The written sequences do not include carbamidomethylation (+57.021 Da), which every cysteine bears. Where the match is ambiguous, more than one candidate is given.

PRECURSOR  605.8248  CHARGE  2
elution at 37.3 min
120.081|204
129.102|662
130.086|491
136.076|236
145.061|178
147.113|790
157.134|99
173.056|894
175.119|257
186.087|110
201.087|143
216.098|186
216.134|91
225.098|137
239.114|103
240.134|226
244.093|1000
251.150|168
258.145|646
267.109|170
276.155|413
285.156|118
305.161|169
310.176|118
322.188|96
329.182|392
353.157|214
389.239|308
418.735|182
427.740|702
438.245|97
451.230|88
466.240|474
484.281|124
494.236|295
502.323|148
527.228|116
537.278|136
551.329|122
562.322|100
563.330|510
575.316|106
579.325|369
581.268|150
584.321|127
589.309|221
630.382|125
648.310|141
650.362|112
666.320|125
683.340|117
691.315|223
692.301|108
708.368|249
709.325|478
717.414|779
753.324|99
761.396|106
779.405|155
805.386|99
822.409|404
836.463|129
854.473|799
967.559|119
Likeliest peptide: (carb)-EAIHSQLLEK [99%]
Mods: carbamylation on the N-terminus | Formula: C52H87N15O18 | Calculated mass: 1209.6354 Da | Taxon: Homo sapiens | Precursor neutral mass: 1209.635 Da | Stretches of unproven order: none
Interpreted peaks:
120.081|204 ?
129.102|662 y1-H2O
130.086|491 y1-NH3
136.076|236 ?
145.061|178 a1
147.113|790 y1
157.134|99 ?
173.056|894 b1
175.119|257 ?
186.087|110 ?
201.087|143 ?
216.098|186 a2
216.134|91 ?
225.098|137 int(HS)
239.114|103 ?
240.134|226 ?
244.093|1000 b2
251.150|168 int(IH)
258.145|646 y2-H2O
267.109|170 ?
276.155|413 y2
285.156|118 ?
305.161|169 ?
310.176|118 ?
322.188|96 int(AIH)
329.182|392 a3
353.157|214 int(HSQ)
389.239|308 y3
418.735|182 y7-H2O++
427.740|702 y7++
438.245|97 ?
451.230|88 ?
466.240|474 a4
484.281|124 y8++
494.236|295 b4
502.323|148 y4
527.228|116 ?
537.278|136 ?
551.329|122 ?
562.322|100 ?
563.330|510 ?
575.316|106 ?
579.325|369 ?
581.268|150 b5
584.321|127 ?
589.309|221 ?
630.382|125 y5
648.310|141 ?
650.362|112 ?
666.320|125 ?
683.340|117 ?
691.315|223 b6-H2O
692.301|108 b6-NH3
708.368|249 ?
709.325|478 b6
717.414|779 y6
753.324|99 ?
761.396|106 ?
779.405|155 ?
805.386|99 b7-NH3
822.409|404 b7
836.463|129 y7-H2O
854.473|799 y7
967.559|119 y8

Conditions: The sample analysed here came from Homo sapiens. Sample details: clinical group: histologically normal; time: adult; material: CD4+ T cells; extract: basic reversed-phase peptide fractionation; method: basic reversed-phase fractionation, LTQ Orbitrap Elite; fraction: 16. The enzyme used for digestion was trypsin. The spectra were recorded with HCD fragmentation.